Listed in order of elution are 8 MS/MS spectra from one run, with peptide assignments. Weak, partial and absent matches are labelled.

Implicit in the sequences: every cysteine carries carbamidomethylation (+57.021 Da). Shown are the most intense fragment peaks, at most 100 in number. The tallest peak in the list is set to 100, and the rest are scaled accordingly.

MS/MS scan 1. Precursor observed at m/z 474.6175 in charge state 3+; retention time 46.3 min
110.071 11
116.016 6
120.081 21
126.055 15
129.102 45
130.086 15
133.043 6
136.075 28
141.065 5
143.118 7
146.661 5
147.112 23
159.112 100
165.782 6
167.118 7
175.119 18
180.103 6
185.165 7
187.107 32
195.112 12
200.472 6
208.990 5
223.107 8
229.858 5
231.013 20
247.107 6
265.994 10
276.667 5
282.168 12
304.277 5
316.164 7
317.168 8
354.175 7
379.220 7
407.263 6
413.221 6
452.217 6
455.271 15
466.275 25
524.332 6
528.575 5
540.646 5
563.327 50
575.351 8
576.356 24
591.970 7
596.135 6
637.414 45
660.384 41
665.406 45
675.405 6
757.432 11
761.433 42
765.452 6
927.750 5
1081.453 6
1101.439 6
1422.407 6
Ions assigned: 175.119 y1+ +R | 466.275 y4+ +PPP | 563.327 y5+ +P | 282.168 y5++ | 660.384 y6+ +P | 757.432 y7+ +P | 379.220 y7++ | 455.271 b4+ | 276.667 b5++ +P | 665.406 b6+ +L | 637.414 a6+
Top candidate: ARNLPLPPPPPPR
Match confidence: near certain
Also possible: -

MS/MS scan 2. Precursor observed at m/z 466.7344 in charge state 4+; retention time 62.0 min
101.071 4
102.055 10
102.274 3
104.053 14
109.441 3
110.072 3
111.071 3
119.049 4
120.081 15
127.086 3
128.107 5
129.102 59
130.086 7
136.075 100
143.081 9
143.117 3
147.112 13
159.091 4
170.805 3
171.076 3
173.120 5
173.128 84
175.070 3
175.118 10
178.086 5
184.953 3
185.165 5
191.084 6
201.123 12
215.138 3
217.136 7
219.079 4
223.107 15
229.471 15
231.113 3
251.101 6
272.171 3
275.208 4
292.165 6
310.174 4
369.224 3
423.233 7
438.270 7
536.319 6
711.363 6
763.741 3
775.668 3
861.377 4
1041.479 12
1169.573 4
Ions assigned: 147.112 y1+ +K | 275.208 y2+ +K | 438.270 y3+ +Y | 711.363 y6+ +SGE | 1041.479 y9+ +NDT | 1169.573 y10+ +K | 201.123 b2+ +SL | 129.102 y1-H2O+ | 130.086 y1-NH3+ | 173.128 a2+ | 191.084 int(SM-CO) | 219.079 int(SM) | 223.107 int(YS-CO) | 251.101 int(YS) | 292.165 int(YK) | 102.055 Imm-E | 104.053 Imm-M | 136.075 Imm-Y
Top candidate: SLYSMIKNDTSGEYKK
Match confidence: very likely
Also possible: -

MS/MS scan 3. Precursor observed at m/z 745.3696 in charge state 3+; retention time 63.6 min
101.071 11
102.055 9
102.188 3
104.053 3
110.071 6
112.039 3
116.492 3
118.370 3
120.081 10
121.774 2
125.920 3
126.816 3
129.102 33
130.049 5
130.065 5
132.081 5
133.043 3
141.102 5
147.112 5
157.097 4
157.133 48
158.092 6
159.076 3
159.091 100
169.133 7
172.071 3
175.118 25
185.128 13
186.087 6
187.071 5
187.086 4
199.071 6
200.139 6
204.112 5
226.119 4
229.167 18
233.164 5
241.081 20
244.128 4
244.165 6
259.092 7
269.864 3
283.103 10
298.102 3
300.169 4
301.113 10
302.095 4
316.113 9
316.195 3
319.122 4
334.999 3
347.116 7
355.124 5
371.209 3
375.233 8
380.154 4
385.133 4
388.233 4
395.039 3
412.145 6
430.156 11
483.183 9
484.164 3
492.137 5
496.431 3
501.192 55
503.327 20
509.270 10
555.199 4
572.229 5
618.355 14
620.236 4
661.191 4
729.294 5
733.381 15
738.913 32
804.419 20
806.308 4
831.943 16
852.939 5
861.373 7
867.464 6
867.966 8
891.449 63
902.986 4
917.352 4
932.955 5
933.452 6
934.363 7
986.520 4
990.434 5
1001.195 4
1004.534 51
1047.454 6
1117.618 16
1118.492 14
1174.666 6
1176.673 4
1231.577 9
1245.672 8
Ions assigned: 175.118 y1+ +R | 738.913 y15++ | 831.943 y17++ +GE | 867.464 y18++ +A | 902.986 y19++ +A | 130.049 b1+ +[+42.0106]-S | 259.092 b2+ +E | 316.113 b3+ +G | 430.156 b4+ +N | 501.192 b5+ +A | 572.229 b6+ +A | 158.092 y1-NH3+ | 1174.666 y12-NH3+ | 241.081 b2-H2O+ | 298.102 b3-H2O+ | 412.145 b4-H2O+ | 483.183 b5-H2O+ | 484.164 b5-NH3+ | 555.199 b6-NH3+ | 102.055 a1+ | 283.103 int(EGN-H2O) | 301.113 int(EGN) | 867.966 y18++ isotope
Top candidate: [+42.0106]-SEGNAAGEPSTPGGPRPLLTGAR
Match confidence: very likely
Also possible: -

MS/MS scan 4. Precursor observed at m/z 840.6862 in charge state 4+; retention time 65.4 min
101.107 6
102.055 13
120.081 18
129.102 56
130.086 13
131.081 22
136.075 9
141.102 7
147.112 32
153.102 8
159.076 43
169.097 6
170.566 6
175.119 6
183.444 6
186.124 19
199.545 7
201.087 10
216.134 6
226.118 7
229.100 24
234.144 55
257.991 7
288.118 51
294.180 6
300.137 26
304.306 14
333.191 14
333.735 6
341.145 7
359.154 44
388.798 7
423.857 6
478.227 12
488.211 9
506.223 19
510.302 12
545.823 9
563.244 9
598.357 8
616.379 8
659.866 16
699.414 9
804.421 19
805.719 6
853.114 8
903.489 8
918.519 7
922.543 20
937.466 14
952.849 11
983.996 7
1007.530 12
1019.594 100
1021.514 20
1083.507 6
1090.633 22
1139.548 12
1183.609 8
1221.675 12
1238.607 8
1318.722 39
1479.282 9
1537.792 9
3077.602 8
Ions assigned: 147.112 y1+ +K | 234.144 y2+ +S | 598.357 y6+ | 922.543 y9+ +PRA | 1019.594 y10+ +P | 510.302 y10++ | 1090.633 y11+ +A | 545.823 y11++ | 1221.675 y12+ +M | 1318.722 y13+ +P | 659.866 y13++ | 159.076 b2+ +SA | 288.118 b3+ +E | 359.154 b4+ +A | 506.223 b5+ +F | 563.244 b6+ +G | 804.421 b8+ +KI | 903.489 b9+ +V | 937.466 b19++ | 1021.514 b21++ +PA | 129.102 y1-H2O+ | 130.086 y1-NH3+ | 216.134 y2-H2O+ | 341.145 b4-H2O+ | 488.211 b5-H2O+ | 131.081 a2+ | 478.227 a5+ | 141.102 int(PA-CO) | 169.097 int(PA) | 186.124 int(GK) | 201.087 int(AE) | 226.118 int(GPA) | 229.100 int(PM) | 300.137 int(APM) | 333.191 int(FGK) | 101.107 Imm-K | 102.055 Imm-E | 120.081 Imm-F
Top candidate: SAEAFGKIVAERPGTNSTGPAPMAPPRAPGPLSK
Match confidence: very likely
Also possible: -

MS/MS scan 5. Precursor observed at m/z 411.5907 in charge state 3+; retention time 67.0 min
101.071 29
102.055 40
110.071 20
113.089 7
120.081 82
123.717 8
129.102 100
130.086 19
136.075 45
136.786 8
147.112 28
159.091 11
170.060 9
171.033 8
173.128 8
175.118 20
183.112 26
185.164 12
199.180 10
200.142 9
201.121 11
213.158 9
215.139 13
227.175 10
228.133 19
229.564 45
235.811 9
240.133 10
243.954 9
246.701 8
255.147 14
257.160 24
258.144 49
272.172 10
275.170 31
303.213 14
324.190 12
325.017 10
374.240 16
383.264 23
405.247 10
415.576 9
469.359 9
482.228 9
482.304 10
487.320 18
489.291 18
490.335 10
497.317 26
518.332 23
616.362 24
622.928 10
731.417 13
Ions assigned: 147.112 y1+ +K | 275.170 y2+ +Q | 374.240 y3+ +V | 487.320 y4+ +L | 616.362 y5+ +E | 405.247 b3+ +YKL | 518.332 b4+ +L | 129.102 y1-H2O+ | 130.086 y1-NH3+ | 257.160 y2-H2O+ | 258.144 y2-NH3+ | 490.335 a4+ | 101.071 Imm-Q | 102.055 Imm-E | 136.075 Imm-Y
Top candidate: YKLLVELVQK
Match confidence: near certain
Also possible: -

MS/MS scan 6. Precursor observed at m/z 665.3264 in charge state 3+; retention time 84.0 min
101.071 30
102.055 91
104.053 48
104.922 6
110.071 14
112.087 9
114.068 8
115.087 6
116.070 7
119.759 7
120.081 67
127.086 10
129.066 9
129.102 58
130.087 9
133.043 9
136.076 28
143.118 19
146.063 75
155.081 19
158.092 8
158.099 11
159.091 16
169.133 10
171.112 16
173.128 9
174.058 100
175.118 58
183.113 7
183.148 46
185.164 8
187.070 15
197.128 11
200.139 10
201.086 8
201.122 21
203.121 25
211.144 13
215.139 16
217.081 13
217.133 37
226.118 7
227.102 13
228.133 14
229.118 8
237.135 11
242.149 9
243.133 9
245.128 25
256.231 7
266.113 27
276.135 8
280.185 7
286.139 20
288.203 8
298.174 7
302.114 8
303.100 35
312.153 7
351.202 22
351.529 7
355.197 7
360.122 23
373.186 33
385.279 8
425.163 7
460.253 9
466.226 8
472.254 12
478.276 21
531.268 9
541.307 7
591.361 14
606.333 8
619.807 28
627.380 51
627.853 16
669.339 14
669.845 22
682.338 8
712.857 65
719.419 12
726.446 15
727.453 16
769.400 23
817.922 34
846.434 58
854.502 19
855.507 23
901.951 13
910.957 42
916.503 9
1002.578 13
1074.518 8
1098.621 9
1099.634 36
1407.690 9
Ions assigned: 175.118 y1+ +R | 288.203 y2+ +I | 460.253 y8++ | 619.807 y11++ +FGD | 669.339 y12++ +V | 712.857 y13++ +S | 769.400 y14++ +L | 817.922 y15++ +P | 846.434 y16++ +G | 910.957 y17++ +E | 174.058 b1+ +[+42.0106]-M | 303.100 b2+ +E | 360.122 b3+ +G | 158.092 y1-NH3+ | 1074.518 y10-NH3+ | 1407.690 y13-NH3+ | 901.951 y17-H2O++ | 146.063 a1+ | 298.174 int(PLS) | 355.197 int(GPLS) | 102.055 Imm-E | 104.053 Imm-M | 112.087 Imm-R-NH3 | 120.081 Imm-F | 669.845 y12++ isotope
Top candidate: [+42.0106]-MEGPLSVFGDRSTGETIR
Match confidence: near certain
Also possible: -

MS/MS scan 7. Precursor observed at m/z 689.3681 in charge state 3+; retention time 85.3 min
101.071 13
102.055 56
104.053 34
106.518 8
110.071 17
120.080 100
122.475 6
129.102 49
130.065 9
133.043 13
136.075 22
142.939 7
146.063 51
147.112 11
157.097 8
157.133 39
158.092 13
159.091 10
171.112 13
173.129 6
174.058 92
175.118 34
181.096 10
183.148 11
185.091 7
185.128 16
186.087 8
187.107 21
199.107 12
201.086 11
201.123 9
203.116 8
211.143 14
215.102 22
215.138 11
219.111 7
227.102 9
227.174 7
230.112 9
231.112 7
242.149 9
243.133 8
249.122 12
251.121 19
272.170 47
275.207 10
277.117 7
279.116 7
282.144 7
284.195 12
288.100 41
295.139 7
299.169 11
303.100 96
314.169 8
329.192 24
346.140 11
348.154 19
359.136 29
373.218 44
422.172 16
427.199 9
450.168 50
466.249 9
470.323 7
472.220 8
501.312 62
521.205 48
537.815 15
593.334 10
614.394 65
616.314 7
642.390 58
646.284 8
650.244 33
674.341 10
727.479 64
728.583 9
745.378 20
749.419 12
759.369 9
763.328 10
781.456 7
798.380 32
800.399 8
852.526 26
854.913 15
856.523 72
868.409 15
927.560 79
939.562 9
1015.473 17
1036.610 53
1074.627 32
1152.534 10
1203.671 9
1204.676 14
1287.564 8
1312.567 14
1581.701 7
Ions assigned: 175.118 y1+ +R | 642.390 y6+ | 852.526 y8+ +PL | 939.562 y9+ +S | 1036.610 y10+ +P | 215.102 b2+ +DV | 346.140 b3+ +M | 646.284 b7+ | 759.369 b8+ +L | 158.092 y1-NH3+ | 187.107 a2+ | 102.055 Imm-E | 104.053 Imm-M
Top candidate: DVMASAALAAEPSPLPGSLIR
Match confidence: very likely
Also possible: -

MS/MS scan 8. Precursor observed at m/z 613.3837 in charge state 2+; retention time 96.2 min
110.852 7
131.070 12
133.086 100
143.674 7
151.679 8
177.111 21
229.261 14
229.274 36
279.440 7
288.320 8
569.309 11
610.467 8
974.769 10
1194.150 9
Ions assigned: 569.309 b5+
Top candidate: LVPQMRKVVR
Match confidence: toss-up
Also possible: -

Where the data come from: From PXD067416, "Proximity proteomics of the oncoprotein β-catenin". The sample originates from Homo sapiens. Recorded for this sample: strain: HEK293T; material: cells, streptavidin pull-down of biotinylated proteins; treatment: biotin; dose: 500 µM biotin; time: 3 h biotin labelling; medium: DMEM with 10% fetal bovine serum. Protease used: trypsin. Instrument used: LTQ Orbitrap Velos. Fragmentation used: HCD.